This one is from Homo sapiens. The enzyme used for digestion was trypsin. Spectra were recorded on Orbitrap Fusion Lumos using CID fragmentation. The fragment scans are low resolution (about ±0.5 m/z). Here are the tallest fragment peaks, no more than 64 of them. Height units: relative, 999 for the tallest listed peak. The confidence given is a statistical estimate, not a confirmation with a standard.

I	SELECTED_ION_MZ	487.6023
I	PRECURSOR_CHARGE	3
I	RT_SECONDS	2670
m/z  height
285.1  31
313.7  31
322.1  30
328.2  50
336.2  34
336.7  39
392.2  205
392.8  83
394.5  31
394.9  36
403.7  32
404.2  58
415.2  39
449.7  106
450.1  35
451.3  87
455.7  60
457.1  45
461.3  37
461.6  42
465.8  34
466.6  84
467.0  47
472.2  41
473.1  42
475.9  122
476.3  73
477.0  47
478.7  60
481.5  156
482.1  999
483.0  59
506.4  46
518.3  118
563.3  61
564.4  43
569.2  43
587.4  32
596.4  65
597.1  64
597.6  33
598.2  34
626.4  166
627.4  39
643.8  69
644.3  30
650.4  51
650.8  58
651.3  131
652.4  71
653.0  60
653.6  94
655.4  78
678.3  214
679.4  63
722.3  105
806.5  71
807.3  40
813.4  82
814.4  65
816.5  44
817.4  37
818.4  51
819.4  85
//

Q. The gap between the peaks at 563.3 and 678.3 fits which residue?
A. gap=115.0; residue=aspartate (D); residue mass=115.0

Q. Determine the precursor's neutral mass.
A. 1459.785 Da, the result of (m/z minus 1.00728) times 3.

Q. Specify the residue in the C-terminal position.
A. R, arginine.

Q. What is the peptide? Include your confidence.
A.
* [TMTpro]-VNHQDFQLR: confident

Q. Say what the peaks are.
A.
563.3,y4
678.3,y5
806.5,y6
518.3,b2
655.4,b3
392.2,b4(2+)
449.7,b5(2+)
679.4,y5 isotope
807.3,y6 isotope

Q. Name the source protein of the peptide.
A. Isoform 3 of Xaa-Pro aminopeptidase 1 (XPNPEP1, Q9NQW7-3), residues 12 to 20.

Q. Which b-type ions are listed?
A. b2, b3, b4 and b5.

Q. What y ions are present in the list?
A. y4, y5 and y6.

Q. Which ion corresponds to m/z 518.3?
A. The peak at m/z 518.3 is b2: the first 2 residues (VN), charge 1+.